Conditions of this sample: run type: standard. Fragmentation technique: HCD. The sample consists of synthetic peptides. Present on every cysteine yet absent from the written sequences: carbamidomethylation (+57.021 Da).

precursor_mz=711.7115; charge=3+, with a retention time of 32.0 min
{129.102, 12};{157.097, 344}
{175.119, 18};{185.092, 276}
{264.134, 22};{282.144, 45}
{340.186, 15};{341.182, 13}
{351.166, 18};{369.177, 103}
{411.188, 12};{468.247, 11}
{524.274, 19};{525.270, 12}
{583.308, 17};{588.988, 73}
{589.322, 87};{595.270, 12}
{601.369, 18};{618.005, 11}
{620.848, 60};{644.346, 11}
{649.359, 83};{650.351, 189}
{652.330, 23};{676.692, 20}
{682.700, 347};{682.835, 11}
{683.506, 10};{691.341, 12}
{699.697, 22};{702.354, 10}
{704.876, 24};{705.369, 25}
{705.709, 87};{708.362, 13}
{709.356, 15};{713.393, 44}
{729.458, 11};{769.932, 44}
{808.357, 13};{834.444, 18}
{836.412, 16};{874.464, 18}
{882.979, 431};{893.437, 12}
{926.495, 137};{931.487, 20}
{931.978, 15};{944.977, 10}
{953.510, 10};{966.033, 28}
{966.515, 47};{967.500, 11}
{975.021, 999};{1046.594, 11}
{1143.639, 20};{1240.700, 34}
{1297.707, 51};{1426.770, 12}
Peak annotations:
  157.097 a(2)+
  175.119 y(1)+
  185.092 b(2)+
  264.134 b(3)-H2O+
  282.144 b(3)+
  340.186 internal PEL
  341.182 a(4)+
  351.166 b(4)-H2O+
  369.177 b(4)+
  411.188 internal PSPE
  468.247 internal PELQ
  524.274 internal PSPEL
  525.270 internal PELQG
  595.270 b(6)+
  601.369 y(5)+
  620.848 y(11)++
  649.359 y(12)++
  650.351 y(18)+++
  652.330 internal PSPELQ
  682.700 y(19)+++
  704.876 y(13)-NH3++
  705.709 precursor-H2O+++
  708.362 b(7)+
  713.393 y(13)++
  729.458 y(6)+
  769.932 y(14)++
  834.444 y(15)++
  836.412 b(8)+
  874.464 y(16)-NH3++
  882.979 y(16)++
  893.437 b(9)+
  926.495 y(17)++
  966.515 y(18)-NH3++
  975.021 y(18)++
  1046.594 y(9)+
  1143.639 y(10)+
  1240.700 y(11)+
  1297.707 y(12)+
Putative IDs:
1) SPPSPELQGPPSTEKEAILR: near certain
Precursor error: +0.6 ppm
Share of listed intensity explained: 89%
Neutral mass: 2132.113 Da
Order not fixed by the main ion series: S12-E14, E16-L19